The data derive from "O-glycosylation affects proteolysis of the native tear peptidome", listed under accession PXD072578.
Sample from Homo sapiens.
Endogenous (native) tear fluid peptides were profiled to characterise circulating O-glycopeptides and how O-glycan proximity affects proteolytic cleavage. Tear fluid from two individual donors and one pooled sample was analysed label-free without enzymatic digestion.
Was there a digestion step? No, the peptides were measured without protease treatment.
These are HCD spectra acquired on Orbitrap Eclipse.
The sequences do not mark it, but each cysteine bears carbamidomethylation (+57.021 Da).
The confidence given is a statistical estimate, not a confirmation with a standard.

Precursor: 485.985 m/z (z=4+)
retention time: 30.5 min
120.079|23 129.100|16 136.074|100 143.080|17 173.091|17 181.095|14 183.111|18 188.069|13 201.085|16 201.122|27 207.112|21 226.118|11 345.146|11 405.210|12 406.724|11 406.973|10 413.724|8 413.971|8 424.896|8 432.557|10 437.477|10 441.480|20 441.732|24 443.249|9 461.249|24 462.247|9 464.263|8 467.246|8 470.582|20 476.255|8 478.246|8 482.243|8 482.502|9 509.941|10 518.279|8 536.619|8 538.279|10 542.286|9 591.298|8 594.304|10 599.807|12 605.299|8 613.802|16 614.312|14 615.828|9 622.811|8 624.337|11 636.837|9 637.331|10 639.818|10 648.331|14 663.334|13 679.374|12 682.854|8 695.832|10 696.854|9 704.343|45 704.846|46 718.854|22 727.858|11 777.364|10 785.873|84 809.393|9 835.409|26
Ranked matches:
1) AAEVYGTERQPRTHYY (0.90)
Share of listed intensity explained: 34%
Bond coverage: 5 of 15
From protein: Lactotransferrin (LTF, P02788)
Protein positions: 97-112
Observed mass: 1939.911 Da
Fragment assignments: 345.146 is y2; 704.343 is y11²⁺; 785.873 is y12²⁺; 835.409 is y13²⁺; 143.080 is b2; 695.832 is y11-NH3²⁺; 777.364 is y12-NH3²⁺; 136.074 is imm(Y); 704.846 is y11²⁺ iso1